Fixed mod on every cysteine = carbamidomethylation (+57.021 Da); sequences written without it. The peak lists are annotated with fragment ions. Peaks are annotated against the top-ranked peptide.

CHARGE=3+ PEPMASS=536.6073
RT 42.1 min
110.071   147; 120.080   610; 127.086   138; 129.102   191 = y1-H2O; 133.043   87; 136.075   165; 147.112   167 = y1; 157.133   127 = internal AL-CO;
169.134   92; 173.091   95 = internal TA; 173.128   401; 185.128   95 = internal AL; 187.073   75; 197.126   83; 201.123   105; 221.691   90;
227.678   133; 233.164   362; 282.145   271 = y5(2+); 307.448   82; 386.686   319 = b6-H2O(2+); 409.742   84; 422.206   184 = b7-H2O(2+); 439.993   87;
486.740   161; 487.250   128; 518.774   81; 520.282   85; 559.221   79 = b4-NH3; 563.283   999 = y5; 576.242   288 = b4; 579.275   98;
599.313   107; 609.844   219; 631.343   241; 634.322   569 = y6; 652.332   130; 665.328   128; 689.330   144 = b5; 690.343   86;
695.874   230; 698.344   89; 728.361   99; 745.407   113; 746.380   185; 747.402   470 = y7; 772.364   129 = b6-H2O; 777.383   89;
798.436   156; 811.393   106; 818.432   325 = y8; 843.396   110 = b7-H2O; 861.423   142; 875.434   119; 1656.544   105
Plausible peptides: {"M(ox)QK(carb)EITALAPSTMK": 0.50, "(carb)-M(ox)QKEITALAPSTMK": 0.35}
The fragments leave the site open.
Neutral mass: 1606.800 Da

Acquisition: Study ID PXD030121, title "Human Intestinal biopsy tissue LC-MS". In terms of species, the sample is from Homo sapiens. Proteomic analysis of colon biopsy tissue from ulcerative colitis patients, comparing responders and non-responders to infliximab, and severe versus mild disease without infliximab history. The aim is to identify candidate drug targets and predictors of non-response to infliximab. Conditions of this sample: material: colon biopsy tissue; clinical group: severe ulcerative colitis; treatment: none (no infliximab history). Proteolysis was carried out with trypsin. Instrument: Orbitrap Exploris 480 (fragmentation by HCD).